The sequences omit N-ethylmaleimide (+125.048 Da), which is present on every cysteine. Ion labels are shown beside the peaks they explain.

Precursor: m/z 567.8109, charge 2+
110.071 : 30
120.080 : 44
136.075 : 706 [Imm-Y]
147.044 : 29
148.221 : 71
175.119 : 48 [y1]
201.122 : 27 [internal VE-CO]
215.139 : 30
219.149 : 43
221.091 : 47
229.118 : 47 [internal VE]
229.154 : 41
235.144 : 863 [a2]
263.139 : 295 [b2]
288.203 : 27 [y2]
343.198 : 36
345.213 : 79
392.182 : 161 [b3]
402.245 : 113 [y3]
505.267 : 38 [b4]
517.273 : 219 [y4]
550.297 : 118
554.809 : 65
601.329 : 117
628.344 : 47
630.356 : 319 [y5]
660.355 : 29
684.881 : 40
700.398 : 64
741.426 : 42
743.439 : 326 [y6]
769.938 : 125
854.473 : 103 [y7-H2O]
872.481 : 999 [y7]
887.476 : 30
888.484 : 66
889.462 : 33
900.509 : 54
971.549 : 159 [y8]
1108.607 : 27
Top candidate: YVELLDNLR
Assignment confidence: high, 99%
Elemental formula: C51H83N13O16
Backbone bonds with an ion: 8 of 8
Order taken from the database: none
Probable second peptide in the scan: YGLIFHASLVGQAPTK, 3+, precursor 567.98. Ions: 221.09: b2, 345.21: y3, 601.33: y6, 700.40: y7, 889.46: b8, 900.51: y9, 1108.61: y11

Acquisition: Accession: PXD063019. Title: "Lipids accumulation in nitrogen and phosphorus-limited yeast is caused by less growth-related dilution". Species in the dataset: Yarrowia lipolytica and Rhodotorula toruloides. The sample: strain: IFO0880; material: cells; method: label-free data-dependent acquisition, Orbitrap Fusion Lumos. The digest was prepared with trypsin. The method of fragmentation was HCD.